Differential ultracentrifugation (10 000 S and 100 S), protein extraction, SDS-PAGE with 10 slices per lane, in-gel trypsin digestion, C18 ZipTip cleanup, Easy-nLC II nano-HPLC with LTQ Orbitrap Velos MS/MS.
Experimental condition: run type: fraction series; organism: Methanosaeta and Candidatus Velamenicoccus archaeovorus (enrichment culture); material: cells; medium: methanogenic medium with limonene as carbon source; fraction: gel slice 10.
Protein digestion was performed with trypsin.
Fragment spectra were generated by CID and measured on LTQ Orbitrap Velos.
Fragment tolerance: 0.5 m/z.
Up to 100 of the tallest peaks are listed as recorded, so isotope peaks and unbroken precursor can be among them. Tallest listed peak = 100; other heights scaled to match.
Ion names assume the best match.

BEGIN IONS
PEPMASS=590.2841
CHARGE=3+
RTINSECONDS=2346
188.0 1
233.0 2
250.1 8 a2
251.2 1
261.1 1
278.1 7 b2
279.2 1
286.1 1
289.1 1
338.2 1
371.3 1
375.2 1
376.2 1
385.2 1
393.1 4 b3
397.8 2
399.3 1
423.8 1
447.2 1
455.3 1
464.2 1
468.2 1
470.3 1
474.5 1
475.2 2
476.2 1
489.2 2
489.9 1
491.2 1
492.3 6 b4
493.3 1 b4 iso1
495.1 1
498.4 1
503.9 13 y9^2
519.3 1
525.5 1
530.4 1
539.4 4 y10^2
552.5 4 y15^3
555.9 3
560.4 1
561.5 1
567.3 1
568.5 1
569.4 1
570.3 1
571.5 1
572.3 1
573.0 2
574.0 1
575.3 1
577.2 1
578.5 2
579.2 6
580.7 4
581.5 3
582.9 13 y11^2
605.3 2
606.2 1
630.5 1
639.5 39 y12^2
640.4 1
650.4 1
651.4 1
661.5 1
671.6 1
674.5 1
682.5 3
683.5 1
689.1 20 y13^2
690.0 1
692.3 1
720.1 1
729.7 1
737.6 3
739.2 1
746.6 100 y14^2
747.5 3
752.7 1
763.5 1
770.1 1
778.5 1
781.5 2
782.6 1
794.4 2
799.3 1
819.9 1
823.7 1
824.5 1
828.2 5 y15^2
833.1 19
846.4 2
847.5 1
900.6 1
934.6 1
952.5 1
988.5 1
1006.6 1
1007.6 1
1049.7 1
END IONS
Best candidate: NYDVISAPN(deam)GEEGFKK
Reliability: good
Runners-up: none
Elemental formula: C78H117N19O28 | Error: -0.6 ppm | Bonds covered: 7 of 15 | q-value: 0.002 | Neutral mass: 1767.830 Da